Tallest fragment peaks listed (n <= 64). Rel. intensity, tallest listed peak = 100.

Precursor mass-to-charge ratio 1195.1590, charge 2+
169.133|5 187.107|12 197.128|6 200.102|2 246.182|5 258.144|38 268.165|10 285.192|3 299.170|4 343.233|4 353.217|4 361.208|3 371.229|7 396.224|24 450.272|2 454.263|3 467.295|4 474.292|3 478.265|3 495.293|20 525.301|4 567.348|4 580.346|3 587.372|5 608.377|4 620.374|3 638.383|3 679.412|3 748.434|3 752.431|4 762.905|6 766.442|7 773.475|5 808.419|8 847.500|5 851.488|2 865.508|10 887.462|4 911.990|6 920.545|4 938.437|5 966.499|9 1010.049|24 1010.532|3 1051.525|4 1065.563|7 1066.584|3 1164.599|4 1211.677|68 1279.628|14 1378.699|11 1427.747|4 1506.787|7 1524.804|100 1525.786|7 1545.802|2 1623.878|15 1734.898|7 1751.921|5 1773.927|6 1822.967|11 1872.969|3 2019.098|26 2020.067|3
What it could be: {"SVALPVAQVPTDPGHFSVLLDVK": 0.99}
Modifications: none
Calculated mass: 2388.3053 Da
Error: -0.8 ppm
Bond coverage: 15 of 22
Order not fixed by the main ion series: S1-V2, P5-V6, T11-D12, P13-H15, S17-V18, V22-K23
Assigned peaks: 169.133: internal PV-CO; 187.107: b2+; 197.128: internal PV; 200.102: internal AQ; 246.182: y2+; 258.144: b3+; 268.165: internal PVA; 299.170: internal VAQ; 343.233: a4+; 353.217: b4-H2O+; 361.208: y3+; 371.229: b4+; 396.224: internal PVAQ; 450.272: b5-H2O+; 474.292: y4+; 495.293: internal PVAQV; 567.348: b6+; 587.372: y5+; 620.374: b7-H2O+; 638.383: b7+; 748.434: b8-H2O+; 762.905: y14++; 766.442: b8+; 773.475: y7+; 847.500: b9-H2O+; 865.508: b9+; 911.990: y17++; 920.545: y8+; 1010.049: y19++; 1066.584: y20++; 1211.677: y11+; 1427.747: y13+; 1506.787: y14-H2O+; 1524.804: y14+; 1623.878: y15+; 1734.898: y16-NH3+; 1751.921: y16+; 1822.967: y17+; 2019.098: y19+

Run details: Taxonomy: Homo sapiens. Note that fragmentation was by HCD.